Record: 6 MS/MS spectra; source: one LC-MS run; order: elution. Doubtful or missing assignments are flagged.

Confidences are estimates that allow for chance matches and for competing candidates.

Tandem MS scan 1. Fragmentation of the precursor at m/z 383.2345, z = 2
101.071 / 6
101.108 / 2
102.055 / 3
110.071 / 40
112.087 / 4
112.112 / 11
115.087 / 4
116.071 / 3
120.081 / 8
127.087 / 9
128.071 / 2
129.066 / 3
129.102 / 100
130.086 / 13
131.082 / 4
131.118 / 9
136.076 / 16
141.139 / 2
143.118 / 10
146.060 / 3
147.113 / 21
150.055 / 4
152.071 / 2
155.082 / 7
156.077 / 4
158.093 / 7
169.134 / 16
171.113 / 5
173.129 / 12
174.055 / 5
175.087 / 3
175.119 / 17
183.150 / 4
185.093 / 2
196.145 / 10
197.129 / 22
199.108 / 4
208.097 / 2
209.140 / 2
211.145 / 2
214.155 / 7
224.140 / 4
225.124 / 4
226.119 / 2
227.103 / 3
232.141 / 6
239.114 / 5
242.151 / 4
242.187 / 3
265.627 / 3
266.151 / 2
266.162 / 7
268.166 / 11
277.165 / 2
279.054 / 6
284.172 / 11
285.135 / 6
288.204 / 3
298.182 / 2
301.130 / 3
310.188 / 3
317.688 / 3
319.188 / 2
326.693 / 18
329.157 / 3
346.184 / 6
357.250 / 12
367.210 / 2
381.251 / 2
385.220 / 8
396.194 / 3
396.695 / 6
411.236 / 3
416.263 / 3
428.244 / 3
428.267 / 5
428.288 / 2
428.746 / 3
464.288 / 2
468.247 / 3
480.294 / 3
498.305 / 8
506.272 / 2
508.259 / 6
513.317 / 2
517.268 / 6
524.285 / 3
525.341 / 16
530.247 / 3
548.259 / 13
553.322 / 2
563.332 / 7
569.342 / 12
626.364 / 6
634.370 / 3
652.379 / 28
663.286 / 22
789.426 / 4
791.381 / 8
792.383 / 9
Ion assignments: none made
Putative peptide: unidentified

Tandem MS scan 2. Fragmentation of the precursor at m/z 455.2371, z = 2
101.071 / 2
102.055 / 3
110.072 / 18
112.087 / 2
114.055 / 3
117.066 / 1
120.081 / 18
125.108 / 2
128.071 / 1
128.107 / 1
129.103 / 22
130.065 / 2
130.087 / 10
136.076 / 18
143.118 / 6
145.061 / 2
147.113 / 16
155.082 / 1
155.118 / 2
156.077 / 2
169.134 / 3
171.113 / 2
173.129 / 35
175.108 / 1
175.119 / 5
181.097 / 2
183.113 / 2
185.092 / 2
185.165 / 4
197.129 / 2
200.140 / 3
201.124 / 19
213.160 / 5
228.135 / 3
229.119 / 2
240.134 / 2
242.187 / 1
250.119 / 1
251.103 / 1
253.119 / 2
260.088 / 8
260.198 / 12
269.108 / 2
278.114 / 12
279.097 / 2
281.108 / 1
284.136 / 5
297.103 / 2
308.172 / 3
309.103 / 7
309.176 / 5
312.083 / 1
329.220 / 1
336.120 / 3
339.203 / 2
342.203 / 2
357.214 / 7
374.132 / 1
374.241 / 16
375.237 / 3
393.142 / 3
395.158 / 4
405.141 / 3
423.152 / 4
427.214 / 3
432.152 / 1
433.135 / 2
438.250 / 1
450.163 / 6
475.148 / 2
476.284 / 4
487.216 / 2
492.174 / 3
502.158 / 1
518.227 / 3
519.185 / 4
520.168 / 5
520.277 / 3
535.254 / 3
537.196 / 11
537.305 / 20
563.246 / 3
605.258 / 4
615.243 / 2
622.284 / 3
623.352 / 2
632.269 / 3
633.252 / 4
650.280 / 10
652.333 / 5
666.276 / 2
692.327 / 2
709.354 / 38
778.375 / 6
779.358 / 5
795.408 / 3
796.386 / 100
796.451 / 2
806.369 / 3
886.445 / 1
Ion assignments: 147.113 y1 +K | 260.198 y2 +L | 374.241 y3 +N | 537.305 y4 +Y | 652.333 y5 +D | 709.354 y6 +G | 796.386 y7 +S | 201.124 b2 +IS | 650.280 b6 | 129.103 y1-H2O | 130.087 y1-NH3 | 242.187 y2-H2O | 357.214 y3-NH3 | 520.277 y4-NH3 | 692.327 y6-NH3 | 778.375 y7-H2O | 779.358 y7-NH3 | 183.113 b2-H2O | 240.134 b3-H2O | 518.227 b5-H2O | 632.269 b6-H2O | 633.252 b6-NH3 | 173.129 a2 | 622.284 a6 | 117.066 SG-CO internal | 145.061 SG internal | 200.140 NL-CO internal | 228.135 NL internal | 250.119 YN-CO internal | 251.103 DY-CO internal | 260.088 SGD internal | 278.114 YN internal | 279.097 DY internal | 336.120 GDY internal | 393.142 DYN internal | 423.152 SGDY internal | 450.163 GDYN internal | 136.076 imm Y
Putative peptide: ISGDYNLK
Probability: 0.99
Modifications: none | Calculated mass: 908.4603 Da | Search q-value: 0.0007

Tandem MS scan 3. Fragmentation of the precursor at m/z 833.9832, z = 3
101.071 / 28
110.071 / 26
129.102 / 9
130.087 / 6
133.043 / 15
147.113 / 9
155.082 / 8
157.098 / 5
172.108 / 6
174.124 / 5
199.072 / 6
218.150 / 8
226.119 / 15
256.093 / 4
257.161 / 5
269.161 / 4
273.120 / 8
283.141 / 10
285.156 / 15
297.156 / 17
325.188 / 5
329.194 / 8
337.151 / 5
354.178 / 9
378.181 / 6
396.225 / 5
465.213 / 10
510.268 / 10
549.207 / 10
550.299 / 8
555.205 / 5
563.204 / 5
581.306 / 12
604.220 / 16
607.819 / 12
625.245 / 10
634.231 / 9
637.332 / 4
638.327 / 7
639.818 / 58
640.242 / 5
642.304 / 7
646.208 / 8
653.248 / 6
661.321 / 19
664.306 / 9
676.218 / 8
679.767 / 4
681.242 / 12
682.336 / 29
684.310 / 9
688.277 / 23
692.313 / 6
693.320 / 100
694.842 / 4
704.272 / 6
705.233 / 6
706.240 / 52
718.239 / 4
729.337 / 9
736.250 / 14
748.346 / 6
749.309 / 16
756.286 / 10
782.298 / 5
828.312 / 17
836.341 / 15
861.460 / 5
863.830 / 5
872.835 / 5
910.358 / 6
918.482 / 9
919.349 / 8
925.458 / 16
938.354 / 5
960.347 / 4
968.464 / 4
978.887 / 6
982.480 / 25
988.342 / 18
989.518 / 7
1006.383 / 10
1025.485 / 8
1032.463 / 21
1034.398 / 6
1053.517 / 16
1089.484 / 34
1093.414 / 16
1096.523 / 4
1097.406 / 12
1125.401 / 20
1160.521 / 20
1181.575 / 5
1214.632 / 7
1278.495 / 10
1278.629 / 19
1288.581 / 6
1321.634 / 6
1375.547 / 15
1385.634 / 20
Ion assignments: 147.113 y1 +K | 218.150 y2 +A | 378.181 y3 +C(+57.02) | 465.213 y4 +S | 625.245 y5 +C(+57.02) | 756.286 y6 +M | 919.349 y7 +Y | 1006.383 y8 +S | 1093.414 y9 +S | 1278.495 y11 +GQ | 1375.547 y12 +P | 688.277 y12 2+ | 910.358 y15 2+ +FC(+57.02)H | 978.887 y16 2+ +H | 199.072 b2 +TD(-18.01) | 256.093 b3 +G | 681.242 b6 +C(+57.02)QH | 828.312 b7 +F | 988.342 b8 +C(+57.02) | 1125.401 b9 +H | 563.204 b9 2+ | 640.242 b11 2+ +PG | 704.272 b12 2+ +Q | 872.835 b15 2+ +SSY | 938.354 b16 2+ +M | 129.102 y1-H2O | 130.087 y1-NH3 | 679.767 y12-NH3 2+ | 1034.398 y17-NH3 2+ | 782.298 b14-H2O 2+ | 863.830 b15-H2O 2+ | 653.248 a6 | 960.347 a8 | 1097.406 a9 | 273.120 GQS internal | 283.141 PGQ internal | 101.071 imm Q | 110.071 imm H | 133.043 imm C(cam)
Putative peptide: TD(-18.01)GC(+57.02)QHFC(+57.02)HPGQSSYMC(+57.02)SC(+57.02)AK
Probability: 0.60
Competing matches: T(-18.01)DGC(+57.02)QHFC(+57.02)HPGQSSYMC(+57.02)SC(+57.02)AK, 0.25

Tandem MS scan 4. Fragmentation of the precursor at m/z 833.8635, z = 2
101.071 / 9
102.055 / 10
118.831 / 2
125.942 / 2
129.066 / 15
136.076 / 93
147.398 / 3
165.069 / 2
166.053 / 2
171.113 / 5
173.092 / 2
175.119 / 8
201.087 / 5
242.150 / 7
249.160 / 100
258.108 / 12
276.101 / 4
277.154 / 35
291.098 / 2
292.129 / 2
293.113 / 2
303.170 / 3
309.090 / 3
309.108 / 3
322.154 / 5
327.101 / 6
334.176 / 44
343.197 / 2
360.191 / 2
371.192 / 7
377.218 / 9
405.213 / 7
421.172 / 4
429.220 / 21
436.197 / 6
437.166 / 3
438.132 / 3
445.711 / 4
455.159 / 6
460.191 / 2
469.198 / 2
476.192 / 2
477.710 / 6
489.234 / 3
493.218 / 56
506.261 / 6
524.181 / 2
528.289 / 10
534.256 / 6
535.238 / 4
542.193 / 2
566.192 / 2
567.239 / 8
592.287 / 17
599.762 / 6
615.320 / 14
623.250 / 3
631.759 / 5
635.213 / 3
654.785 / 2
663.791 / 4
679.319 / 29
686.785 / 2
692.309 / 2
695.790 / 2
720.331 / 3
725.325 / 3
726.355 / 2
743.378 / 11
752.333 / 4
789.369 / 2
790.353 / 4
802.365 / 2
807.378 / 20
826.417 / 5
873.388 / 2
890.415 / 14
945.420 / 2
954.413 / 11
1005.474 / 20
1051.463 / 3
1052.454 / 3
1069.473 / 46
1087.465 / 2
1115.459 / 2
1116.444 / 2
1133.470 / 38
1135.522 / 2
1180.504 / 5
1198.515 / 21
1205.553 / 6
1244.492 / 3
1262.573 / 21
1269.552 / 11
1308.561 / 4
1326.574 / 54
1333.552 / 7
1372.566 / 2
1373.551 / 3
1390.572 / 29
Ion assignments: 175.119 y1 +R | 322.154 y2 +M(+15.99) | 436.197 y3 +N | 493.218 y4 +G | 592.287 y5 +V | 679.319 y6 +S | 807.378 y7 +Q | 1133.470 y9 +YM(+31.99) | 567.239 y9 2+ | 631.759 y10 2+ +E | 1333.552 y11 +A | 1390.572 y12 +G | 695.790 y12 2+ | 752.333 y13 2+ +L | 277.154 b2 +YL | 334.176 b3 +G | 405.213 b4 +A | 534.256 b5 +E | 429.220 y4-CH4SO | 476.192 y4-NH3 | 528.289 y5-CH4SO | 615.320 y6-CH4SO | 743.378 y7-CH4SO | 789.369 y7-H2O | 790.353 y7-NH3 | 1069.473 y9-CH4SO | 1115.459 y9-H2O | 1116.444 y9-NH3 | 535.238 y9-CH4SO 2+ | 1198.515 y10-CH4SO | 1244.492 y10-H2O | 599.762 y10-CH4SO 2+ | 623.250 y10-NH3 2+ | 1269.552 y11-CH4SO | 1326.574 y12-CH4SO | 1372.566 y12-H2O | 1373.551 y12-NH3 | 663.791 y12-CH4SO 2+ | 686.785 y12-H2O 2+ | 720.331 y13-CH4SO 2+ | 249.160 a2 | 377.218 a4 | 506.261 a5 | 129.066 GA internal | 171.113 LG internal | 173.092 AE-CO internal | 201.087 AE internal | 242.150 LGA internal | 258.108 GAE internal | 293.113 EY internal | 327.101 YM(+31.99) internal | 371.192 LGAE internal | 421.172 GAEY internal | 455.159 YM(+31.99)Q internal | 542.193 YM(+31.99)QS internal | 101.071 imm Q | 102.055 imm E | 136.076 imm Y
Putative peptide: YLGAEYM(+31.99)QSVGNM(+15.99)R
Probability: 0.90
Modifications: dioxidation on M7 and oxidation on M13 | Calculated mass: 1665.7127 Da | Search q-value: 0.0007

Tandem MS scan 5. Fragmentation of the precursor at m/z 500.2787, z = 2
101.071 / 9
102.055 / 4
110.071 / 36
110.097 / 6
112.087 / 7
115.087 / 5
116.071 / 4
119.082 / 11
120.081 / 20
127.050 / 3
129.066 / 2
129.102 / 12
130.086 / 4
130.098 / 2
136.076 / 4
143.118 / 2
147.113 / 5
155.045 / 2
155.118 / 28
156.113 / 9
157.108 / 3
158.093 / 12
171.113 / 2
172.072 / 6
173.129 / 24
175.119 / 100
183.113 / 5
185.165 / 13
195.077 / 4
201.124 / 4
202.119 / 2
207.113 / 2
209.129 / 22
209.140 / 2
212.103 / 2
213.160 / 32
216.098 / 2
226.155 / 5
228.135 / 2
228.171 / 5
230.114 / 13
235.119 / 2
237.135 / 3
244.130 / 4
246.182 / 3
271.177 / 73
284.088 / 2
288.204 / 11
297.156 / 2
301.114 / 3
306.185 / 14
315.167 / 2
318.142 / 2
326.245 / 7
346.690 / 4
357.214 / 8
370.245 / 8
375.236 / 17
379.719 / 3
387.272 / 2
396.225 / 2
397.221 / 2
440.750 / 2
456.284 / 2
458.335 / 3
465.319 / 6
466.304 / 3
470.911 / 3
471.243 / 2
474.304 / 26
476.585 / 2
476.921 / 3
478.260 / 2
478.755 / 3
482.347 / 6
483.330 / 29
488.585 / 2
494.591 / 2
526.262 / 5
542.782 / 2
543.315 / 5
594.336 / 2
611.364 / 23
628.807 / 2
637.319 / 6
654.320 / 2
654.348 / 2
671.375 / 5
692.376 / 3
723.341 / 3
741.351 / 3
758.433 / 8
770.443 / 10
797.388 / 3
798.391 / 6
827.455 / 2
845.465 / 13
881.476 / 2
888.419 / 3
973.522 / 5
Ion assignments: 147.113 y1 +K | 244.130 y2 +D(-18.01) | 357.214 y3 +I | 456.284 y4 +V | 543.315 y5 +S | 671.375 y6 +Q | 770.443 y7 +V | 230.114 b2 +TQ | 129.102 y1-H2O | 130.086 y1-NH3 | 654.348 y6-NH3 | 881.476 y8-NH3 | 440.750 y8-H2O 2+ | 212.103 b2-H2O | 526.262 b5-H2O | 202.119 a2 | 101.071 imm Q
Putative peptide: TQVQSVID(-18.01)K
Probability: 0.40

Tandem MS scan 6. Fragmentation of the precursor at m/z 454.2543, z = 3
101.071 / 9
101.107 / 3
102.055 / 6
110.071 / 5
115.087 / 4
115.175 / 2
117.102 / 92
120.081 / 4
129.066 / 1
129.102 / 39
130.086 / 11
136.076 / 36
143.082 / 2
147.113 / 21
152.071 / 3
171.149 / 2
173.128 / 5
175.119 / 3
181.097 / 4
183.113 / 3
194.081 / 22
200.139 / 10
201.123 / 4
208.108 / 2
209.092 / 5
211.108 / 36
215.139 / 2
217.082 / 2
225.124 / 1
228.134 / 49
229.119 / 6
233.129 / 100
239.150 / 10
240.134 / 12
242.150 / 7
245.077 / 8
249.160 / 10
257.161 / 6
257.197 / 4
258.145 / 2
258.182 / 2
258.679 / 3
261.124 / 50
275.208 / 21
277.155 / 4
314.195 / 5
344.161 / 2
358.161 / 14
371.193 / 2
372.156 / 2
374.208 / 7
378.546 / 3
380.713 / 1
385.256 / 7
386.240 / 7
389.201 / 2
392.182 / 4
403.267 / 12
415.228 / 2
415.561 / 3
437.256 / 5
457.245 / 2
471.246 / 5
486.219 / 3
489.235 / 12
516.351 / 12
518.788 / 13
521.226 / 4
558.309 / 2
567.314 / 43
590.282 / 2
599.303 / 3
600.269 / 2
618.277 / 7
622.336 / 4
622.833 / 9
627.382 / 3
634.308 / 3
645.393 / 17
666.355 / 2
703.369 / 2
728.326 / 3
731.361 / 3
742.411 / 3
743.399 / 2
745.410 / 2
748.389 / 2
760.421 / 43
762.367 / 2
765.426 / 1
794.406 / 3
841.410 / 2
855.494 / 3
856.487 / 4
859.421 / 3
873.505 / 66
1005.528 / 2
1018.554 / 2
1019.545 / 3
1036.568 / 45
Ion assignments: 147.113 y1 +K | 275.208 y2 +K | 403.267 y3 +Q | 516.351 y4 +L | 258.679 y4 2+ | 645.393 y5 +E | 760.421 y6 +D | 380.713 y6 2+ | 873.505 y7 +L | 437.256 y7 2+ | 1036.568 y8 +Y | 518.788 y8 2+ | 567.314 y9 2+ +P | 378.546 y9 3+ | 228.134 b2 +VQ | 129.102 y1-H2O | 130.086 y1-NH3 | 257.197 y2-H2O | 258.182 y2-NH3 | 385.256 y3-H2O | 386.240 y3-NH3 | 627.382 y5-H2O | 314.195 y5-H2O 2+ | 742.411 y6-H2O | 743.399 y6-NH3 | 855.494 y7-H2O | 1018.554 y8-H2O | 1019.545 y8-NH3 | 558.309 y9-H2O 2+ | 622.336 y10-H2O 2+ | 622.833 y10-NH3 2+ | 211.108 b2-NH3 | 200.139 a2 | 201.123 LD-CO internal | 217.082 DE-CO internal | 229.119 LD internal | 233.129 PY-CO internal | 242.150 LQ internal | 245.077 DE internal | 249.160 YL-CO internal | 257.161 QK internal | 261.124 PY internal | 277.155 YL internal | 358.161 LDE internal | 371.193 ELQ internal | 374.208 PYL internal | 392.182 YLD internal | 471.246 LDEL internal | 486.219 DELQ internal | 489.235 PYLD internal | 521.226 YLDE internal | 618.277 PYLDE internal | 731.361 PYLDEL internal | 101.071 imm Q | 101.107 imm K | 102.055 imm E | 136.076 imm Y
Putative peptide: VQPYLDELQKK
Probability: 0.75

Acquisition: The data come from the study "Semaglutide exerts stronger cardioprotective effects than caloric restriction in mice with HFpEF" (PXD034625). Sampled organism(s): Mus musculus. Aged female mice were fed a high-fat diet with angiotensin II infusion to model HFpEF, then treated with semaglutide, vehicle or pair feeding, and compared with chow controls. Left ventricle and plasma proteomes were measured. Conditions of this sample: material: blood plasma. Digestion: trypsin. Ions fragmented via HCD.